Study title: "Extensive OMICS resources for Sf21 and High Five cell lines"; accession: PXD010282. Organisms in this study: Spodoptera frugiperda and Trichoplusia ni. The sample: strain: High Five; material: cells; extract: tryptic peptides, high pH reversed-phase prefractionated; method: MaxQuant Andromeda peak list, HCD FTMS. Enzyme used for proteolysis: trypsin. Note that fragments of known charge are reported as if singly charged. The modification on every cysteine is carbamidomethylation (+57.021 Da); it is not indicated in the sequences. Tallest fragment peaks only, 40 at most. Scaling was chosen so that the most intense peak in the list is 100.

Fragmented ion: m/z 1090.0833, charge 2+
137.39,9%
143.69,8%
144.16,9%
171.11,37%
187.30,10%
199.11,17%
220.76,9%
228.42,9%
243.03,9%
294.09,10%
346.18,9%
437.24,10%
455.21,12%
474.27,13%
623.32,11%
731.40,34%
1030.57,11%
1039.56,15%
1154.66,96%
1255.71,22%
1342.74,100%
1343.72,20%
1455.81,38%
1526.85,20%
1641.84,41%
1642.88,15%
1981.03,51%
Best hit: TPPLEDALSTPNLVGLSPTTR (90%)
Modifications: none
Theoretical neutral mass: 2178.1532 Da
Mass error: -0.5 ppm
Explained intensity: 74%
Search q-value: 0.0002
Taxon: Trichoplusia ni
Precursor neutral mass: 2178.152 Da
Residues whose order the peaks leave open: P3-D6, P11-V14, G15-S17, P18-R21
Assignments:
| m/z | ion |
|---|---|
| 1342.74 | y13 |
| 1154.66 | y11 |
| 1981.03 | y19 |
| 1455.81 | y14 |
| 171.11 | a2 |
| 731.40 | y7 |
| 1255.71 | y12 |
| 1526.85 | y15 |
| 199.11 | b2 |
| 1039.56 | y20++ |
| 474.27 | y4 |
| 455.21 | int PLED |
| 1030.57 | y20-H2O++ |
| 437.24 | int PPLE |